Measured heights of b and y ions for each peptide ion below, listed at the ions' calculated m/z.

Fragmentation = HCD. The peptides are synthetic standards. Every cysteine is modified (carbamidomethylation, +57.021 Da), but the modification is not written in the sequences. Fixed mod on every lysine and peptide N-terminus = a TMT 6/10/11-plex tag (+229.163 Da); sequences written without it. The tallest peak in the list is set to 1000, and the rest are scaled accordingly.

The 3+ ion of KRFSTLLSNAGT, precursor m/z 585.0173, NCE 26
753.4639[1000] (b9++);788.9824[890] (b10++);817.4932[530] (b11++);696.4424[290] (b8++)
652.9264[280] (b7++);120.0655[270] (y1);177.0870[260] (y2);596.3843[140] (b6++)
248.1241[30] (y3);362.1670[20] (y4)

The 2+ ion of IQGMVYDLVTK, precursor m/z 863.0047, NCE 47
343.2543[1000] (b1);528.3343[740] (b3);471.3128[580] (b2);376.2757[500] (y1)
659.3748[480] (b4);477.3234[470] (y2);1036.5334[230] (b7);758.4432[150] (b5)
576.3918[120] (y3);689.4759[110] (y4);804.5028[30] (y5);921.5065[30] (b6)
967.5662[20] (y6);1149.6176[20] (b8)

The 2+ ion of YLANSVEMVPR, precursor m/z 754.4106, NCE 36
272.1717[1000] (y2);175.1190[570] (y1);393.2336[519] (b1);1006.5406[329] (b7)
371.2401[316] (y3);502.2806[316] (y4);506.3176[279] (b2);1137.5812[266] (b8)
1002.5037[253] (y9);778.4297[228] (b5);1115.5878[215] (y10);577.3547[177] (b3)
691.3976[177] (b4);877.4981[127] (b6);931.4666[101] (y8);1236.6495[89] (b9)
817.4236[76] (y7);631.3232[63] (y5);730.3916[38] (y6)

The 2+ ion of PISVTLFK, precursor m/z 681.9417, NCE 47
527.3391[1000] (b3);376.2757[820] (y1);440.3070[750] (b2);523.3442[610] (y2)
727.4551[410] (b5);626.4075[360] (b4);737.4759[280] (y4);636.4282[260] (y3)
327.2230[160] (b1);923.5764[110] (y6);840.5392[70] (b6);836.5443[60] (y5)
987.6076[20] (b7);1036.6604[20] (y7);462.2918[10] (y6++)

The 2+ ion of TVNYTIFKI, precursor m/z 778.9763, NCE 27
713.4290[1000] (b8++);636.4282[340] (y3);430.2863[300] (b2);331.2179[270] (b1)
1127.6663[250] (y7);544.3292[210] (b3);850.5599[200] (y5);921.5243[200] (b6)
707.3926[190] (b4);808.4402[180] (b5);1226.7346[170] (y8);489.3598[160] (y2)
749.5123[120] (y4);1068.5928[110] (b7);1013.6233[70] (y6)